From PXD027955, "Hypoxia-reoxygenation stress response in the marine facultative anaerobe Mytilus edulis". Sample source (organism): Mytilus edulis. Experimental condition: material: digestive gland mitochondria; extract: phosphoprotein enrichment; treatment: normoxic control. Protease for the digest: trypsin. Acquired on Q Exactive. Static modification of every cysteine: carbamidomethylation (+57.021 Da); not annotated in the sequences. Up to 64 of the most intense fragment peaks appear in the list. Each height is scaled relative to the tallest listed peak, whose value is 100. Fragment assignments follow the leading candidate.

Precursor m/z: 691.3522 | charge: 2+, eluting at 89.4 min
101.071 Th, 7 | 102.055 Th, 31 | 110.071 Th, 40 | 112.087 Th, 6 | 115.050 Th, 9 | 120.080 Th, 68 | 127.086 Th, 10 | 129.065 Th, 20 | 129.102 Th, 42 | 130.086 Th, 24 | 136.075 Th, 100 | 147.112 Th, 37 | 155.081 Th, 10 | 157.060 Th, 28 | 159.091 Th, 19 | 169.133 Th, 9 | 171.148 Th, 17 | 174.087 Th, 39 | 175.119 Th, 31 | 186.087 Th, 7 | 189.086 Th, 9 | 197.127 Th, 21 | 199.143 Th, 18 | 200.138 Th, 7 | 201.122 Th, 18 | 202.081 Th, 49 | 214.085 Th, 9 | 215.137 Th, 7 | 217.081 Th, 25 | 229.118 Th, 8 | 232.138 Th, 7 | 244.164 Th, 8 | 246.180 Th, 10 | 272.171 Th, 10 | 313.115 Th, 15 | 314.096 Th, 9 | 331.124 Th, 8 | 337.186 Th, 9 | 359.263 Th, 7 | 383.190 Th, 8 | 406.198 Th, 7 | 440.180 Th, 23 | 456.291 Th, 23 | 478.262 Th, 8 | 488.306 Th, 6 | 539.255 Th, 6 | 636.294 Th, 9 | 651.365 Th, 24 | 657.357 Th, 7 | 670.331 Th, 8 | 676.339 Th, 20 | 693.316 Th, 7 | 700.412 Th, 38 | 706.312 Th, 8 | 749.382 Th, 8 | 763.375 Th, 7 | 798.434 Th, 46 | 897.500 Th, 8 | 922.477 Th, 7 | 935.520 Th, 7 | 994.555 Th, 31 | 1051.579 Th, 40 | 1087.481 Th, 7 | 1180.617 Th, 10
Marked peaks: y1 +K = 147.112, y2 +V = 246.180, y3 +I = 359.263, y4 +E = 488.306, y5 +Y = 651.365, y6 +F = 798.434, y7 +V = 897.500, y8 +P = 994.555, y9 +G = 1051.579, y10 +E = 1180.617, b2 +NS = 202.081, b3 +E = 331.124, y1-H2O = 129.102, y1-NH3 = 130.086, b3-H2O = 313.115, b3-NH3 = 314.096, a2 = 174.087, internal GP-CO = 127.086, internal GP = 155.081, internal PV-CO = 169.133, internal SE-CO = 189.086, internal PV = 197.127, internal SE = 217.081, internal EGPV = 383.190, internal YEI = 406.198, internal FYE = 440.180, internal PVFYEI = 749.382, immonium E = 102.055, immonium F = 120.080, immonium Y = 136.075
Putative IDs:
- NSEGPVFYEIVK (confident, 99%)
Modified residues: none; Intensity explained: 62%; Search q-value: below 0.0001; From protein: Rap1 GTPase-GDP dissociation stimulator 1 (MEDL_2436, A0A8S3PTK3); Residues: 365-376; Organism: Mytilus edulis; Observed mass: 1380.690 Da; Stretches of unproven order: N1-S2